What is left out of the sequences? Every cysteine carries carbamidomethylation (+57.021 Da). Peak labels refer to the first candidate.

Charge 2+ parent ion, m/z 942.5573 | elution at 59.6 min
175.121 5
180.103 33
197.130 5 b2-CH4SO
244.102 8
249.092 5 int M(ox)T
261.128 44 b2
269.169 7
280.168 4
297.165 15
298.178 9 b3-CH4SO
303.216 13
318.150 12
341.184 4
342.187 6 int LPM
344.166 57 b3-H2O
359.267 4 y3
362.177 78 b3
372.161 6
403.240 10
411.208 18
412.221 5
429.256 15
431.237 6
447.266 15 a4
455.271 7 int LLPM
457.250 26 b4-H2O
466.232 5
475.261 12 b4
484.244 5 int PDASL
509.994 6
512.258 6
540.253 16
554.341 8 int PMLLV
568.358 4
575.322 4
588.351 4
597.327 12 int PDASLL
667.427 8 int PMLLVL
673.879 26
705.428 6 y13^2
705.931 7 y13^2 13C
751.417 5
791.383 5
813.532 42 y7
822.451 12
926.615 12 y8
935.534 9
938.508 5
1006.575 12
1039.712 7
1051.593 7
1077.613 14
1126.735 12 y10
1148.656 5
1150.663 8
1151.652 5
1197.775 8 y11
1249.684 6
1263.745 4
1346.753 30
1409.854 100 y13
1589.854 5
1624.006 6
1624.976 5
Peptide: LM(ox)TLPDASLLPMLLVLK
Assignment confidence: 99%
Not ruled out: n/a
Molecular formula: C87H154N18O23S2
Calculated mass: 1883.0876 Da
Error: +6.6 ppm
Explained intensity: 56%
From protein: Toll-like receptor 2 (TLR2, O60603)
Protein positions: 489-505
Neutral mass: 1883.100 Da
Order taken from the database: L1-M2, P5-D6, S8-L9, P11-L14, V15-K17

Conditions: Taxon: Homo sapiens. The digesting enzyme was trypsin. The fragments were produced by HCD.